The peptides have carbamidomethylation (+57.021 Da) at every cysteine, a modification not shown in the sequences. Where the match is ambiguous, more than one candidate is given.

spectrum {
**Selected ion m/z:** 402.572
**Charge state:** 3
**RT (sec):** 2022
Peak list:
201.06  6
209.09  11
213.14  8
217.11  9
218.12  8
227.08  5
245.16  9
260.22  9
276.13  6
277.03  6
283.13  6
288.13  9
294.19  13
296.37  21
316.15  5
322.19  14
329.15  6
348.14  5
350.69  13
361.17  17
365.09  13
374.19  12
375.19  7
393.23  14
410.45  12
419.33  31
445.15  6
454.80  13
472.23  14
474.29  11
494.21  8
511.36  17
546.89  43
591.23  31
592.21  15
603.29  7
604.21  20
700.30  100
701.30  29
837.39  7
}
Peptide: IALAHPEVSIR (99%)
Chemical formula: C54H92N16O15
Bonds covered: 7 of 10
Source protein: DNA mismatch repair protein MutL (mutL, P49850)
Protein positions: 177-187
Organism: Bacillus subtilis
Observed mass: 1204.694 Da
Order not shown by the fragments: P6-E7, V8-S9, I10-R11
Peak labels: 288.13 -> y2, 350.69 -> y6^2+, 365.09 -> y10^3+, 419.33 -> y7^2+, 454.80 -> y8^2+, 474.29 -> y4, 511.36 -> y9^2+, 546.89 -> y10^2+, 700.30 -> y6, 701.30 -> y6 isotope, 837.39 -> y7

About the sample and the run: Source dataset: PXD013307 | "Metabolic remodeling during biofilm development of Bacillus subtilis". The origin of the sample is Bacillus subtilis subsp. subtilis NCIB 3610 = ATCC 6051 = DSM 10. Sample details: strain: NCIB 3610; material: pellicle biofilm cells; time: 32 h. Proteolysis was carried out with trypsin. Fragmentation used: HCD. Low-resolution MS/MS; allow 0.5 m/z on fragment masses.